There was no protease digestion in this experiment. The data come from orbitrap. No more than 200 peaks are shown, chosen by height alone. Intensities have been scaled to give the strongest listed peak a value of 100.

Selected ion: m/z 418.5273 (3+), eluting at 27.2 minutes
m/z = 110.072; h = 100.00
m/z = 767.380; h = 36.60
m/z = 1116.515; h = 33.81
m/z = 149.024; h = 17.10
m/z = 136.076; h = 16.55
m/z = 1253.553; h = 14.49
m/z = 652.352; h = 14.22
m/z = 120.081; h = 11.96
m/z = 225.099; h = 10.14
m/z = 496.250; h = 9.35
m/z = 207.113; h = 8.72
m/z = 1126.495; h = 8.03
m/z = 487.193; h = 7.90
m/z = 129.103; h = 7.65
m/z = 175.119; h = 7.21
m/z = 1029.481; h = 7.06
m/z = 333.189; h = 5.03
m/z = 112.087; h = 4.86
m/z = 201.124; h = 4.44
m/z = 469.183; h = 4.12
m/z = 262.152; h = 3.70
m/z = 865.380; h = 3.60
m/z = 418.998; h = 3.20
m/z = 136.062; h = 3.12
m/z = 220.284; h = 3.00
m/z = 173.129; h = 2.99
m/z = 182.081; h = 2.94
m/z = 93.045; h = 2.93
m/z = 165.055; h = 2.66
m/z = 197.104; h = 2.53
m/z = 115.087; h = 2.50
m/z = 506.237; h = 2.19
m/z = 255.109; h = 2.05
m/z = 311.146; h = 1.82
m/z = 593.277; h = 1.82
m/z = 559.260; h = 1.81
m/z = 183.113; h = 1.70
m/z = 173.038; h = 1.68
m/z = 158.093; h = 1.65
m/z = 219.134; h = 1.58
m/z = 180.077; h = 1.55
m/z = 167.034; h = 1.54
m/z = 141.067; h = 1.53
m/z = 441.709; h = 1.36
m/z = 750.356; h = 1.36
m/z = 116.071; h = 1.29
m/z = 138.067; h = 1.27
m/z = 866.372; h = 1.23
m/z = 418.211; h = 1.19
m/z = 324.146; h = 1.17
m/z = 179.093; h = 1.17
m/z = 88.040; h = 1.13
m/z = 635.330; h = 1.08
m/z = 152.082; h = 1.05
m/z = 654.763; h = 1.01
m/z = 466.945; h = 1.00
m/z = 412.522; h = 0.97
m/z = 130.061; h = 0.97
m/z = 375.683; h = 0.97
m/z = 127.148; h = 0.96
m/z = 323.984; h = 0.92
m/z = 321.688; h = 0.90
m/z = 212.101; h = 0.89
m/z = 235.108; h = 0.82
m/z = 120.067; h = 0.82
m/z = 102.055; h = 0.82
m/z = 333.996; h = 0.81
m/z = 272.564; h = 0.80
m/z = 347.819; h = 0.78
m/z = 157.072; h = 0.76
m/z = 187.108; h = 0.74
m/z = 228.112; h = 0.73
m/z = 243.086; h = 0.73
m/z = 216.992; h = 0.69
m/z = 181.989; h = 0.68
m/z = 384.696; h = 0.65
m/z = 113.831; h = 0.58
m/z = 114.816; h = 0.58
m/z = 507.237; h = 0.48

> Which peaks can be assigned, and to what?
110.072: H immonium; 767.380: y6; 1116.515: y9; 136.076: Y immonium; 652.352: y5; 120.081: F immonium; 225.099: b2; 496.250: y4; 207.113: int. SF-28; 487.193: b4; 175.119: y1; 1029.481: y8; 333.189: y3; 112.087: R-17 immonium; 469.183: b4-18; 262.152: y2; 865.380: y7-17; 197.104: a2; 506.237: y8-18^2+; 158.093: y1-17; 441.709: y7^2+; 750.356: y6-17; 88.040: D immonium; 635.330: y5-17; 412.522: precursor-18^3+; 375.683: y6-17^2+; 235.108: int. SF

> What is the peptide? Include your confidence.
HSFDDRYASR 0.99

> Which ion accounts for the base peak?
Assignment for m/z 110.072: H immonium, i.e. the immonium ion of histidine.

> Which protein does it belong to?
Dedicator of cytokinesis protein 9 (DOCK9, Q9BZ29), residues 1147 to 1156.